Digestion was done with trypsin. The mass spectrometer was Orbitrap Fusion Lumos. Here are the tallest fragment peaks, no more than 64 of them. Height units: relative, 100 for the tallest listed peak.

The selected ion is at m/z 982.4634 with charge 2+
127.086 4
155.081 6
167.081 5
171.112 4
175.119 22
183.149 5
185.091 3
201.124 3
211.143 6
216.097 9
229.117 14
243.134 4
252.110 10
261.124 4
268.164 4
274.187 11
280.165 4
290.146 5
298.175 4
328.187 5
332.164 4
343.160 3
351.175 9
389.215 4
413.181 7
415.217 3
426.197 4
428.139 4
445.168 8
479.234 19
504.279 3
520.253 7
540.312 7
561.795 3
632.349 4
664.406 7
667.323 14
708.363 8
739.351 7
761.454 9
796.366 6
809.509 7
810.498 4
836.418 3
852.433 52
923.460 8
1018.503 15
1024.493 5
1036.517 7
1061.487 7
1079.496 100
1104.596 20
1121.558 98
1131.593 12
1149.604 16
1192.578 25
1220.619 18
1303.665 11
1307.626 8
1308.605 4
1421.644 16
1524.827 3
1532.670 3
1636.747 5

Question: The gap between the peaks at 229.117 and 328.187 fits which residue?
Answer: The residue matching the gap of 99.070 is valine (V), residue mass 99.068.

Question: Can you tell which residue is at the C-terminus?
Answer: Arginine, R.

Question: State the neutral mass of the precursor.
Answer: Taking the proton mass 1.00728 off the m/z and then multiplying by 2 gives 1962.912 Da.

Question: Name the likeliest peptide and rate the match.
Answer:
1) IDVSQNDLPWEFMVDR - almost certain, 99%

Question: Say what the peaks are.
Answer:
m/z 175.119: y1
m/z 290.146: y2
m/z 389.215: y3
m/z 520.253: y4
m/z 667.323: y5
m/z 796.366: y6
m/z 1079.496: y8
m/z 1192.578: y9
m/z 1421.644: y11
m/z 1636.747: y13
m/z 229.117: b2
m/z 328.187: b3
m/z 415.217: b4
m/z 1061.487: y8-H2O
m/z 1532.670: y12-NH3
m/z 201.124: a2
m/z 343.160: int(NDL)
m/z 413.181: int(PWE)
m/z 445.168: int(SQND)

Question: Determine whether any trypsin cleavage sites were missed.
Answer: Missed sites: 0.

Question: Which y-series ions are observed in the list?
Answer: y1, y2, y3, y4, y5, y6, y8, y9, y11 and y13.

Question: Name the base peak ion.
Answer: At m/z 1079.496: y8, corresponding to the last 8 residues (PWEFMVDR), charge 1+.